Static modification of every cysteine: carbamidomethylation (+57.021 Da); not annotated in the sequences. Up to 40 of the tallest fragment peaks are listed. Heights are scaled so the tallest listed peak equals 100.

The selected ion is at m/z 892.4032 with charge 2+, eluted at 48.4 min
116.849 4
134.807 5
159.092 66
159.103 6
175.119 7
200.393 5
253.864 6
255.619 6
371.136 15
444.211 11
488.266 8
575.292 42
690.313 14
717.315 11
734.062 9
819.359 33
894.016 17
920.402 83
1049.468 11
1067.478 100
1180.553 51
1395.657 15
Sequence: DSWSQLFTEDSQGQR
Confidence: 0.99
Runners-up: nothing close
Modified residues: none; Elemental formula: C75H110N22O29; Calculated mass: 1782.7809 Da; Intensity explained: 87%; Cleavages seen: 9 of 14; Taxon: Homo sapiens
Matched peaks: y9 1067.478, y8 920.402, W immonium 159.092, y10 1180.553, y5 575.292, y7 819.359, y12 1395.657, b3-H2O 371.136, y6 690.313, b6 717.315, y9-H2O 1049.468, y4 488.266, y1 175.119

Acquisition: The sample analysed here came from Homo sapiens. The proteins underwent trypsin digestion. Spectra were acquired by HCD fragmentation.